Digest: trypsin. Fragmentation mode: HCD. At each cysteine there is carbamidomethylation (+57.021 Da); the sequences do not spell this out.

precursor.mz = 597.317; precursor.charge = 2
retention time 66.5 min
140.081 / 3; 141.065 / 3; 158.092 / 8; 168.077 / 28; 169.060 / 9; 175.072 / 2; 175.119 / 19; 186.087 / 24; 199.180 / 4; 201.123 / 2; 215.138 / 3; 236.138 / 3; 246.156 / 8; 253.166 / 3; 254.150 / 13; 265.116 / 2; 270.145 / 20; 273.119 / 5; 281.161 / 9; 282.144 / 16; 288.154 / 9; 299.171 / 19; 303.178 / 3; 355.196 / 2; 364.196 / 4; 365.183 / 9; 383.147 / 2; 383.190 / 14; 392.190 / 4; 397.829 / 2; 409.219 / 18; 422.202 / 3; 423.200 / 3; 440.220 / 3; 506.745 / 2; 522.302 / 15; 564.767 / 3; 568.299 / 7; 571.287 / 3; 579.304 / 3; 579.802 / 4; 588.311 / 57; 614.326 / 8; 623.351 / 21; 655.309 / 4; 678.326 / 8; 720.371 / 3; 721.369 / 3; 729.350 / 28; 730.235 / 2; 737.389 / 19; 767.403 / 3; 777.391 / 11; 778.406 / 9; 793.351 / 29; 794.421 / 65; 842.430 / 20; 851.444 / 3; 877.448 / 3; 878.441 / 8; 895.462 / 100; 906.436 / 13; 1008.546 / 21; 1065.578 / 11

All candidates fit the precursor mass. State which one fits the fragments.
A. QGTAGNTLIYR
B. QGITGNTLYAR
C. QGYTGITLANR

B

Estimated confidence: high, 99%
Assigned peaks: y1 +R = 175.119, y2 +A = 246.156, y3 +Y = 409.219, y4 +L = 522.302, y5 +T = 623.351, y6 +N = 737.389, y7 +G = 794.421, y8 +T = 895.462, y9 +I = 1008.546, y10 +G = 1065.578, b2 +QG = 186.087, b3 +I = 299.171, b6 +TGN = 571.287, y3-NH3 = 392.190, y5-H2O^2 = 303.178, y6-NH3 = 720.371, y7-NH3 = 777.391, y8-H2O = 877.448, y8-NH3 = 878.441, b2-H2O = 168.077, b2-NH3 = 169.060, b3-H2O = 281.161, b3-NH3 = 282.144, b4-NH3 = 383.190, b7-NH3 = 655.309, b8-H2O = 767.403, a2 = 158.092, parent-H2O^2 = 588.311, int. IT = 215.138, int. TGN = 273.119